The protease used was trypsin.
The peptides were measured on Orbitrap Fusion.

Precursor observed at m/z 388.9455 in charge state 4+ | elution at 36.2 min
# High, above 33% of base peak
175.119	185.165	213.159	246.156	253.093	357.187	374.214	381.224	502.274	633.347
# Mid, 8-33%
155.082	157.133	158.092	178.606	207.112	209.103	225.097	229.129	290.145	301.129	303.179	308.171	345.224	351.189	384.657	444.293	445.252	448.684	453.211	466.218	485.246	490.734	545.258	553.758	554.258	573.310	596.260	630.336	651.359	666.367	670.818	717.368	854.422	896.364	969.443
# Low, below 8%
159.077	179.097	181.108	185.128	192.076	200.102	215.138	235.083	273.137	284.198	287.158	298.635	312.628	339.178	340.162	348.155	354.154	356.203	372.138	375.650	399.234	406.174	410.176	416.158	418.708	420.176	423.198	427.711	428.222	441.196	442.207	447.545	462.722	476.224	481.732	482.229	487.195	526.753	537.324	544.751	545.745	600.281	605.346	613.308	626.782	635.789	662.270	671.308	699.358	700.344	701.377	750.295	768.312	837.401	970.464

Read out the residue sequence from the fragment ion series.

In neutral form, the 4+ precursor at m/z 388.9455 has a mass of 1551.753 Da.

y series, C-terminal residue first, counted from water plus a proton (19.018):
y1 175.119: +156.101 = R
y2 246.156: +71.037 = A
y3 374.214: +128.058 = Q
y4 445.252: +71.038 = A
y5 502.274: +57.022 = G
y6 573.310: +71.036 = A
y7 630.336: +57.026 = G
y8 717.368: +87.032 = S
y9 854.422: +137.054 = H
y10 969.443: +115.021 = D
MH+ - last y ion: 583.32 = residues left unassigned

b series (read from the N-terminus; start 1.007, a proton):
b2 213.159: +212.152 = a gap (could be L/I + V, in either order)
b3 284.198: +71.039 = A
b? 699.358: +415.160 = residues left unassigned

Between the cleavages of b 284.198 and y 969.443, by the precursor mass: 300.13 = a gap (could be H + Y, or N + W, in either order)

Combined: [gap 212.152]A[gap 300.13]DHSGAGAQAR. These steps give only the mass of each gap.

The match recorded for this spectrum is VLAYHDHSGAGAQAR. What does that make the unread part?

VL accounts for the 212.152 gap (calc. 212.152).
YH accounts for the 300.13 gap (calc. 300.122).
Calculated mass 1551.754 Da; observed 1551.753 Da.

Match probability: 99%
Matched peaks:
mz,ion
157.133,LA-CO internal
158.092,y1-NH3
175.119,y1
179.097,y3-NH3++
185.128,LA internal
185.165,a2
200.102,AQ internal
213.159,b2
225.097,HS internal
229.129,y2-NH3
246.156,y2
253.093,HD internal
273.137,YH-CO internal
284.198,b3
287.158,y6++
301.129,YH internal
356.203,y3-H2O
357.187,y3-NH3
374.214,y3
416.158,YHD internal
418.708,b7++
427.711,y9++
428.222,y4-NH3
445.252,y4
447.545,y13+++
453.211,b8-H2O++
476.224,y10-H2O++
481.732,b9-H2O++
485.246,y5-NH3
487.195,AYHD internal
490.734,b9++
502.274,y5
544.751,y11-H2O++
553.758,y11++
554.258,y11++ isotope
573.310,y6
613.308,y7-NH3
626.782,y12-NH3++
630.336,y7
670.818,y13++
699.358,b6
700.344,y8-NH3
717.368,y8
837.401,y9-NH3
854.422,y9
969.443,y10
Looks chimeric with: GRHDPC(+57.02)VGIR [z=3] - y3 345.224, b3 351.189, y4 444.293, b4 466.218, y6 701.377